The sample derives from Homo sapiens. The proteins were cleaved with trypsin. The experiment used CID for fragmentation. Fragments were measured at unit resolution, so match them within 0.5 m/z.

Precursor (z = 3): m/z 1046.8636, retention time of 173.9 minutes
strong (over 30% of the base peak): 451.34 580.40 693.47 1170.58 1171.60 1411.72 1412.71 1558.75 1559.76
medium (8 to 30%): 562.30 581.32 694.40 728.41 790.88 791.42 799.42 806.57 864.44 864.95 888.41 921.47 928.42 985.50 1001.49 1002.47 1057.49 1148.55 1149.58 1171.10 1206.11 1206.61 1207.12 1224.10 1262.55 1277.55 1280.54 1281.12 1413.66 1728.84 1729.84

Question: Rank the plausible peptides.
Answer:
#1 [Acetyl]-SASAQQLAEELQIFGLDC[Carbamidomethyl]EEALIEK[TMTpro] | 99%

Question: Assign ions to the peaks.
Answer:
* 451.34 = y1
* 562.30 = y2-H2O
* 580.40 = y2
* 581.32 = y2 iso1
* 693.47 = y3
* 694.40 = y3 iso1
* 728.41 = b7
* 790.88 = y11^2
* 799.42 = b8
* 806.57 = y4
* 864.44 = y12^2
* 921.47 = y13^2
* 928.42 = b9
* 985.50 = y14^2
* 1057.49 = b10
* 1171.10 = y17^2
* 1206.61 = y18^2
* 1262.55 = y19^2
* 1280.54 = b23^2 or b12-H2O
* 1411.72 = b13
* 1412.71 = b13 iso1
* 1558.75 = b14
* 1559.76 = b14 iso1
* 1728.84 = b16
* 1729.84 = b16 iso1

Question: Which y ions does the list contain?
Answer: y1, y2, y3, y4, y11, y12, y13, y14, y17, y18 and y19.

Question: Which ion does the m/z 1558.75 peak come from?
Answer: It is b14 at m/z 1558.75: the first 14 residues (SASAQQLAEELQIF), charge 1+.

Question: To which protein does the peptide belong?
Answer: DNA polymerase alpha subunit B (POLA2, Q14181), residues 2 to 26.